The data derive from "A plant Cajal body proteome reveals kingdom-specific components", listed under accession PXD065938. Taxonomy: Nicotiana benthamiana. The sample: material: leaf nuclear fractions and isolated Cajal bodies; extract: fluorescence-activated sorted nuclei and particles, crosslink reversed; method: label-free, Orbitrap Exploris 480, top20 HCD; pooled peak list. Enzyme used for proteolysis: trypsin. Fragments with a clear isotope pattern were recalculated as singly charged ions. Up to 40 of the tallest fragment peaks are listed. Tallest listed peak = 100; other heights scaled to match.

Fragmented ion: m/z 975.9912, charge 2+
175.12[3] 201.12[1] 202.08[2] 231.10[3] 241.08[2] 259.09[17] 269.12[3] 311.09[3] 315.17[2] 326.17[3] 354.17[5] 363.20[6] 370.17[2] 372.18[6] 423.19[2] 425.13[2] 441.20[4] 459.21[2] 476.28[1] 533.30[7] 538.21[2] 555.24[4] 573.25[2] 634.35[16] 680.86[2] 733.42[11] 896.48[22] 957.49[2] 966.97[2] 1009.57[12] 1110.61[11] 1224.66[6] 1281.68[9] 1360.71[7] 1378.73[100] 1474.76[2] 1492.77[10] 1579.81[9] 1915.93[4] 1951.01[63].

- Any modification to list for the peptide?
  Nope.

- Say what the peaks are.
  175.12 [y1], 201.12 [internal IS], 202.08 [internal SN], 231.10 [a2], 241.08 [b2-H2O], 259.09 [b2], 269.12 [internal NPG], 315.17 [internal ISN], 354.17 [b3-H2O], 363.20 [y3], 370.17 [internal PGNT], 372.18 [b3], 441.20 [b4-H2O], 459.21 [b4], 476.28 [y4], 533.30 [y5], 555.24 [b5-H2O], 573.25 [b5], 634.35 [y6], 680.86 [y13-H2O++], 733.42 [y7], 896.48 [y8], 1009.57 [y9], 1110.61 [y10], 1224.66 [y11], 1281.68 [y12], 1378.73 [y13], 1474.76 [y14-H2O], 1492.77 [y14], 1579.81 [y15]

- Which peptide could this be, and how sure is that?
  EEISNPGNTLYVTGLSTR
How sure: confident

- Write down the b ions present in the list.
  b2, b3, b4 and b5.

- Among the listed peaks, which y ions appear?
  y1, y3, y4, y5, y6, y7, y8, y9, y10, y11, y12, y13, y14 and y15.